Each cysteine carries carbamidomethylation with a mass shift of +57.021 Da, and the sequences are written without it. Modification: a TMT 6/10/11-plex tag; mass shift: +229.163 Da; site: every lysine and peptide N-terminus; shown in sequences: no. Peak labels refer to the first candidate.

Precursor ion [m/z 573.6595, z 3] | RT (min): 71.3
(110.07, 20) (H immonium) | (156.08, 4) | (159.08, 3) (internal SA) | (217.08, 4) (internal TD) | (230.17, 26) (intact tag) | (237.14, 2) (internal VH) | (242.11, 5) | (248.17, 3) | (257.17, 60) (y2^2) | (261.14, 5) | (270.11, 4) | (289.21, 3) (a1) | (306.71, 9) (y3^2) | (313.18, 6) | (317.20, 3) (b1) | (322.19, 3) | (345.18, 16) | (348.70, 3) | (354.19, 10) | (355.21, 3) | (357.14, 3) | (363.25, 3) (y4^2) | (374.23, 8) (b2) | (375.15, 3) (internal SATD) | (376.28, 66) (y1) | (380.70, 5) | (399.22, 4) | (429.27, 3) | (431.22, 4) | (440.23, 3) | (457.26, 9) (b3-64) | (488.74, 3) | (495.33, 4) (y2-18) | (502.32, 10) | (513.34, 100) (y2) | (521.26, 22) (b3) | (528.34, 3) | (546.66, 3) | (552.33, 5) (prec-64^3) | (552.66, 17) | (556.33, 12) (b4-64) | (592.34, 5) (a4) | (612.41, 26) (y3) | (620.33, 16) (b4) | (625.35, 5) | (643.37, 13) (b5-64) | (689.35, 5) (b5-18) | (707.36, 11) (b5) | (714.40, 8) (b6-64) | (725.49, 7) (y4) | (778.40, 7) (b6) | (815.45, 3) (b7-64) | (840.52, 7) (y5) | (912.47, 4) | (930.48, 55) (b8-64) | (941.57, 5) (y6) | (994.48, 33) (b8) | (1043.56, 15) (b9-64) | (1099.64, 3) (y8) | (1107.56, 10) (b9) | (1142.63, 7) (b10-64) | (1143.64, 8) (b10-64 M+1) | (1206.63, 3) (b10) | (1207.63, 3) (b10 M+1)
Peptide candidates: {"SGM[Oxidation]VSATDLVHK": "very strong, 99%"}
PTMs: oxidation on M3; Calculated mass: 1717.9439 Da; Precursor mass error: +7.4 ppm; Species: Desulfitobacterium hafniense; Precursor neutral mass: 1717.957 Da

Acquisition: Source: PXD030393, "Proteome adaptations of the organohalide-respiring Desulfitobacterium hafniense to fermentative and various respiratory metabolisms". Sample species: Desulfitobacterium hafniense DCB-2. Digested with trypsin. Instrument = Orbitrap Fusion Lumos; fragmentation = HCD.